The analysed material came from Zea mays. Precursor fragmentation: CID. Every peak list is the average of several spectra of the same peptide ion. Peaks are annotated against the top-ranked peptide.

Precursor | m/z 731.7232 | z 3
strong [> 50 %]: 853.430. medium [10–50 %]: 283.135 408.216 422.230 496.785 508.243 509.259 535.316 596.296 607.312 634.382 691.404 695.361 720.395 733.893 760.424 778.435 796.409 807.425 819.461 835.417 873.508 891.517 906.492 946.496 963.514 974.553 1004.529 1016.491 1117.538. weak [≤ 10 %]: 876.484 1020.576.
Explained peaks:
408.216  y3
596.296  y5
695.361  y6
796.409  y7
853.430  y8
1016.491  y9
1117.538  y10
1004.529  y20^2+
283.135  b3
508.243  b6
607.312  b7
720.395  b8
819.461  b9
876.484  b10
963.514  b11
835.417  y8-H2O
422.230  internal PPGAV
535.316  internal PPGAVL
Interpretation: NAPPGAVLVGSITYGTVSTFNK
Probability correct: 0.99
Other contenders: none found
Mods: none
Formula: C99H157N25O31
Monoisotopic mass: 2192.1477 Da
Cleavages seen: 15 of 21
Residues the ladder does not order: N1-A2, P4-A6, S18-T19, F20-K22